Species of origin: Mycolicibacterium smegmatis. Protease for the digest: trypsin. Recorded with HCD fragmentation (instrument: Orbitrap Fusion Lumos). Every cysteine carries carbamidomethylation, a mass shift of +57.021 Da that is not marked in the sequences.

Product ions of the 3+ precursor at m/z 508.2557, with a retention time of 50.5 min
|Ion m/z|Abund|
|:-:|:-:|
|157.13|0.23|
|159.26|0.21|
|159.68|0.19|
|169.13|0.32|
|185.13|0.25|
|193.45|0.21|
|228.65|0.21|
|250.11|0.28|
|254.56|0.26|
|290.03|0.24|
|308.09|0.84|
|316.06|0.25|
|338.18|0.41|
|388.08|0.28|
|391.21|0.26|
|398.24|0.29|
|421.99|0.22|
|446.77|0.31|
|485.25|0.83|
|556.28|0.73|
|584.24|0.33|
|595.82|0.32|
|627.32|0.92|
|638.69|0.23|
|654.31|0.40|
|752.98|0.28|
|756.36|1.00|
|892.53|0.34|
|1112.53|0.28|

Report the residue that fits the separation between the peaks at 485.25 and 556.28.
A gap of 71.03 fits alanine (A), residue mass 71.04.

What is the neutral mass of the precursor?
Computed: 1521.745 Da. Method: (m/z − 1.00728) × 3.

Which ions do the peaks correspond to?
y2 +YR 338.18 | y3 +F 485.25 | y4 +A 556.28 | y5 +A 627.32 | y6 +E 756.36 | y9 +NEL 1112.53 | b2 +IA 185.13 | b6 654.31 | a2 157.13

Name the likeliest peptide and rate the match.
IAPENELEAAFYR - confident, 99%

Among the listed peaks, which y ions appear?
y2, y3, y4, y5, y6 and y9.

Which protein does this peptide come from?
Acyltransferase plsB1 (MSMEI_4586, I7FQL6), residues 559 to 571.